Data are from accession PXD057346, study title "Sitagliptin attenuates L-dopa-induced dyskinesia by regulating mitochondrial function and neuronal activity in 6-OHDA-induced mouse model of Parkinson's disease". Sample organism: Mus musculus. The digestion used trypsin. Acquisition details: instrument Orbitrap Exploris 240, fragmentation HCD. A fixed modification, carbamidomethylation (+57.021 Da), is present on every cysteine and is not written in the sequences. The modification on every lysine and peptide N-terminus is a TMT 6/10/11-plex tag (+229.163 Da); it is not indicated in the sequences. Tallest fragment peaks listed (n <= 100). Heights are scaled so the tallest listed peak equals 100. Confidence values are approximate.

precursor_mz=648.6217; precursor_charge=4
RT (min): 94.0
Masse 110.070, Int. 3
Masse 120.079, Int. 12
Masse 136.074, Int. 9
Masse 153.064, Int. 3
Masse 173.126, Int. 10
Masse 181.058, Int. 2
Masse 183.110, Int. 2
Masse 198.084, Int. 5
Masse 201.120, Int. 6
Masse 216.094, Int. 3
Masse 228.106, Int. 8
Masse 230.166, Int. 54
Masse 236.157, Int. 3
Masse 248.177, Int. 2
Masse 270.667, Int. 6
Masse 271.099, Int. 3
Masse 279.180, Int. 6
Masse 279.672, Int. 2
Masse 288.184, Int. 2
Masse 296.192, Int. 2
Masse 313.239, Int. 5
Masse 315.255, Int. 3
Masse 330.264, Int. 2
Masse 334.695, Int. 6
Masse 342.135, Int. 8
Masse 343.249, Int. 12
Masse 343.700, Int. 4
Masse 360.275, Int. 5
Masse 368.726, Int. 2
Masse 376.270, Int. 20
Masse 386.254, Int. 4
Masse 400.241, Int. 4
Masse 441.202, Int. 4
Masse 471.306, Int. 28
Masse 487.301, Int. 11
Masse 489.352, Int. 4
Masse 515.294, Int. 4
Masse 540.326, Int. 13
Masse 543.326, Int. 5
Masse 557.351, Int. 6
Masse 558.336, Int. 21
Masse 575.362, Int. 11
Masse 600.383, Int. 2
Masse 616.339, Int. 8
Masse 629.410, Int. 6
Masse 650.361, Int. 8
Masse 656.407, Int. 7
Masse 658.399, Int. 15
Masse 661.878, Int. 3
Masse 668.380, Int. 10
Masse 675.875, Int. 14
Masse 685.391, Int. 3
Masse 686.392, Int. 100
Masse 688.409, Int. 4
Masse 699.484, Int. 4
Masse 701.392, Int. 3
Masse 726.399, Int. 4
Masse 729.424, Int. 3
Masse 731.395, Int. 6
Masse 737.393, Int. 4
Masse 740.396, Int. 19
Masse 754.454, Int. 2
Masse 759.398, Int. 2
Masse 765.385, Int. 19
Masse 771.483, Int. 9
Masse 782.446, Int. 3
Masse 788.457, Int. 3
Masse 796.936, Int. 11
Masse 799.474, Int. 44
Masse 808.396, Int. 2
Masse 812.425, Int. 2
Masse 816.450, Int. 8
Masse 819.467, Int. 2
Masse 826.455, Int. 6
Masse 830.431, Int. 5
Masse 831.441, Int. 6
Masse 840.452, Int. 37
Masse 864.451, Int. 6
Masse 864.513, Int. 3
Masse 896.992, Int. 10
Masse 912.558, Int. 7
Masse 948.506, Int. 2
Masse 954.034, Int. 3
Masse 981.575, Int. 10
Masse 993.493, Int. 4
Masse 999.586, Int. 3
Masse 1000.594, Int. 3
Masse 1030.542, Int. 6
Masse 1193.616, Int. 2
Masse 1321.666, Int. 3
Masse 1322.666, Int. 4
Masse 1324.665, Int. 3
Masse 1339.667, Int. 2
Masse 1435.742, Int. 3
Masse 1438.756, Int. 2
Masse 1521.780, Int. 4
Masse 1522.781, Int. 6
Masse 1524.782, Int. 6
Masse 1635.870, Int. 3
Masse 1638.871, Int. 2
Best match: LQSQLLSIEKEVDE[Dehydrated]YK - uncertain; or LQSQLLSIEKEVD[Dehydrated]EYK - outside chance
From protein: Dynamin-1 (Dnm1, P39053) | Protein positions: 300-315
Annotated peaks for the first candidate: y1 at 376.270, y3 at 650.361, y4 at 765.385, y5 at 864.451, y6 at 993.493, y7++ at 675.875, y8++ at 740.396, y9++ at 796.936, y10++ at 840.452, y11++ at 896.992, b1 at 343.249, b2 at 471.306, b3 at 558.336, b4 at 686.392, b5 at 799.474, b6 at 912.558, b7 at 999.586, y8-H2O++ at 731.395, y10-H2O++ at 831.441, b3-H2O at 540.326, b4-H2O at 668.380, b5-NH3 at 782.446, b7-H2O at 981.575, a1 at 315.255, a4 at 658.399, a5 at 771.483, int LS-CO at 173.126, int LS-H2O at 183.110, int QS-H2O at 198.084, int LS at 201.120, int QS at 216.094, int EK at 487.301, int IEK at 600.383, int EKE at 616.339, int KEVD at 701.392, int IEKE at 729.424, imm. Y at 136.074, whole tag at 230.166, b7 isotope at 1000.594